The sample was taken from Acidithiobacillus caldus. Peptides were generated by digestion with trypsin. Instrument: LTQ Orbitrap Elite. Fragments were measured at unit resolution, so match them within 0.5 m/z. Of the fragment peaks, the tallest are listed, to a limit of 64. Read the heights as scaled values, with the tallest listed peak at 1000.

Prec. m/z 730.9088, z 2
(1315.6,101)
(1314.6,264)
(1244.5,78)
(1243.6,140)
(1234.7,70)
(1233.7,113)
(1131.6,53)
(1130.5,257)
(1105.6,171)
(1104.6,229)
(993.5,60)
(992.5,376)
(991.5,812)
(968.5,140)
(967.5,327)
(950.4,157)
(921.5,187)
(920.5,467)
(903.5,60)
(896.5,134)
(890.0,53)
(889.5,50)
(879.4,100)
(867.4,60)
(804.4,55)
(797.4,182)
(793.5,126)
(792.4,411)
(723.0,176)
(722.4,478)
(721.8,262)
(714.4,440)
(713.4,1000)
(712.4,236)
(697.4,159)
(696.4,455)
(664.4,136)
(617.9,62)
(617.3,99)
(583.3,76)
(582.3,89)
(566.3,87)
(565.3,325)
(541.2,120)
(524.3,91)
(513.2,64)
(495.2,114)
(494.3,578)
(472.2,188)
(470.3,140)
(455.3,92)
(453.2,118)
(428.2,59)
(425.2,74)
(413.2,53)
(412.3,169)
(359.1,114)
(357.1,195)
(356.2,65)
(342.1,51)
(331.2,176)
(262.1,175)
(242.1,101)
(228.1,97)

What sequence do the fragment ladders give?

Converting the precursor at m/z 730.9088 (2+) to neutral mass gives 1459.803 Da.

y series, read from the C-terminus, starting from water plus a proton (19.018):
y ion 331.2: +312.2 = a gap consistent with R + R
y ion 494.3: +163.1 = Y
y ion 565.3: +71.0 = A
y ion 664.4: +99.1 = V
y ion 792.4: +128.0 = K/Q
y ion 920.5: +128.1 = K/Q
y ion 991.5: +71.0 = A
y ion 1104.6: +113.1 = L/I
y ion 1233.7: +129.1 = E
Subtract the last y ion from the whole peptide (MH+): 227.1 = a gap that could be A + R, or K/Q + V, or L/I + N

b series from the N-terminal end, starting value H+ (1.007):
b2 228.1: +227.1 = a gap that could be A + R, or K/Q + V, or L/I + N
b3 357.1: +129.0 = E
b4 470.3: +113.2 = L/I
b5 541.2: +70.9 = A
b7 797.4: +256.2 = a gap consistent with K/Q + K/Q
b8 896.5: +99.1 = V
b9 967.5: +71.0 = A
b10 1130.5: +163.0 = Y
b11 1243.6: +113.1 = L/I
b12 1314.6: +71.0 = A
(MH+ - H2O) less the final b ion: 128.2 = K/Q

What the steps support is (227.1 Da)ELA(K/Q)(K/Q)VAYLA(K/Q); they leave the rest open. Read L as L or I.

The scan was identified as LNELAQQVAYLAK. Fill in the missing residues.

227.1 = LN (calculated 227.127)
Calculated mass 1459.803 Da; observed 1459.803 Da.

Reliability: confident, 99%
Peak annotations:
mz,ion
331.2,y3
494.3,y4
565.3,y5
664.4,y6
792.4,y7
920.5,y8
991.5,y9
1104.6,y10
1233.7,y11
617.3,y11²⁺
228.1,b2
357.1,b3
470.3,b4
541.2,b5
797.4,b7
896.5,b8
967.5,b9
1130.5,b10
1243.6,b11
1314.6,b12
903.5,y8-NH3
453.2,b4-NH3
524.3,b5-NH3
879.4,b8-NH3
950.4,b9-NH3
513.2,a5
721.8,precursor-H2O²⁺
495.2,y4+i
566.3,y5+i
793.5,y7+i
921.5,y8+i
968.5,b9+i
992.5,y9+i
1105.6,y10+i
1131.6,b10+i
1234.7,y11+i
1244.5,b11+i
1315.6,b12+i